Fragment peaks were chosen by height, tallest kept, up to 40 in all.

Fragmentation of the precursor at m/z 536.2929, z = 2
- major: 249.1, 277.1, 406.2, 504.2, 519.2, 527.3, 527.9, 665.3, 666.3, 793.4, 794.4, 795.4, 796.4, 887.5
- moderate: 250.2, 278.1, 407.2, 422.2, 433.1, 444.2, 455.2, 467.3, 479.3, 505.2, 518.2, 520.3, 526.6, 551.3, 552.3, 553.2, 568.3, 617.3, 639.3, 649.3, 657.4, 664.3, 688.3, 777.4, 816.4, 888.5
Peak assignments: precursor-18(2+) (527.3); y4 (504.2); y8 (887.5); y8(2+) (444.2); y6 (688.3); b6-17 (551.3); y5 (617.3); b6 (568.3); b5 (455.2); y3 (433.1); y8 iso1 (888.5); b7 (639.3); y4 iso1 (505.2); y7 (816.4)
Ranking: {"AIAQAIAEER": "99%"}
Elemental formula: C45H78N14O16
Intensity explained: 28%
Cleavages seen: 6 of 9
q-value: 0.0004
Organism: Escherichia coli
Residues the ladder does not order: A1-I2, E8-R10

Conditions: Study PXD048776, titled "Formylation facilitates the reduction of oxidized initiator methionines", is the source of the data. This one is from Escherichia coli. Experimental condition: method: C18 nanoLC, Orbitrap Fusion Lumos, positive mode, DDA CID. The proteins were cleaved with trypsin. Fragmentation was done with CID. Low-resolution MS/MS; allow 0.5 m/z on fragment masses.